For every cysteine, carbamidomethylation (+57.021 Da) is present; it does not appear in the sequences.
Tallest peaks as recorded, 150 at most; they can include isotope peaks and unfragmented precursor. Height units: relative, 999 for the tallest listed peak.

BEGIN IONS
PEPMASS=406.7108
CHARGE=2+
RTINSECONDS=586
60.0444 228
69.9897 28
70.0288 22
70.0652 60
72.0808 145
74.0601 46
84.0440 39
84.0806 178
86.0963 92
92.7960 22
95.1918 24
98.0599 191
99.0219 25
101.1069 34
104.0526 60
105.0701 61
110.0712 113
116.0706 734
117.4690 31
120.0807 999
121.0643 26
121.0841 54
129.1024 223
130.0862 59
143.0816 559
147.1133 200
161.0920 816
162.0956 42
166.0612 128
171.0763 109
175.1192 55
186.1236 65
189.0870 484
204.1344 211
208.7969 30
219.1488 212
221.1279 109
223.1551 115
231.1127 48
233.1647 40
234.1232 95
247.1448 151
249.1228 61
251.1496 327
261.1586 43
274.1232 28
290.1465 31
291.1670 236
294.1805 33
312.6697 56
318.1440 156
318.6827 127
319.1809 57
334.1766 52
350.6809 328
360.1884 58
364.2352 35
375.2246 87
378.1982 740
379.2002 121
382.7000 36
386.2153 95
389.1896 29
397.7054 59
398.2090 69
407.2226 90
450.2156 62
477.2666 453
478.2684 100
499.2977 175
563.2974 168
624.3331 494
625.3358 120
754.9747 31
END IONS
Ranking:
- STFVSSGK: near certain, 99%
Mods: none
Monoisotopic mass: 811.4076 Da
Mass error: -0.7 ppm
Share of listed intensity explained: 62%
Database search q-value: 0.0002
Order not shown by the fragments: S1-T2
Interpreted peaks:
| m/z | ion |
|---|---|
| 60.0444 | a1 |
| 72.0808 | V immonium |
| 74.0601 | T immonium |
| 84.0806 | K-NH3 immonium |
| 101.1069 | K immonium |
| 120.0807 | F immonium |
| 121.0841 | F immonium+i |
| 129.1024 | y1-H2O |
| 130.0862 | y1-NH3 |
| 147.1133 | y1 |
| 161.0920 | a2 |
| 162.0956 | a2+i |
| 171.0763 | b2-H2O |
| 186.1236 | y2-H2O |
| 189.0870 | b2 |
| 204.1344 | y2 |
| 219.1488 | internal FV-CO |
| 221.1279 | internal TF-CO |
| 231.1127 | internal TF-H2O |
| 247.1448 | internal FV |
| 249.1228 | internal TF |
| 291.1670 | y3 |
| 312.6697 | y6²⁺ |
| 318.1440 | b3-H2O |
| 334.1766 | internal FVS |
| 360.1884 | y4-H2O |
| 378.1982 | y4 |
| 379.2002 | y4+i |
| 397.7054 | precursor-H2O²⁺ |
| 477.2666 | y5 |
| 478.2684 | y5+i |
| 624.3331 | y6 |
| 625.3358 | y6+i |

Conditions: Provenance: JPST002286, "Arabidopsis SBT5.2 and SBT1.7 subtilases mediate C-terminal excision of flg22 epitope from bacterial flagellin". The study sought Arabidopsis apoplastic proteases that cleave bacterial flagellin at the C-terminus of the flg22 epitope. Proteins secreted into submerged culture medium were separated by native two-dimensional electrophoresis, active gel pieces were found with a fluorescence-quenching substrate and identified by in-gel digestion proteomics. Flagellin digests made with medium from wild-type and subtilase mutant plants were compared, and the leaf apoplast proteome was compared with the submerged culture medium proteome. Apoplastic fluid or o-chlorophenol-extracted culture medium proteins (or gel pieces) reduced with TCEP, alkylated, Lys-C/trypsin digested, C18 desalted; flagellin digests extracted without trypsin. Nano-LC C18, Q Exactive DDA, HCD top10. Sample conditions: organism: Arabidopsis thaliana; strain: Columbia; material: native 2D gel piece of submerged culture medium; genotype: wild type; medium: B5 liquid medium with 1% sucrose; extract: in-gel Lys-C/trypsin digest. Digestion of the proteins employed trypsin. Mass spectrometer: Q Exactive. Fragmentation method: HCD.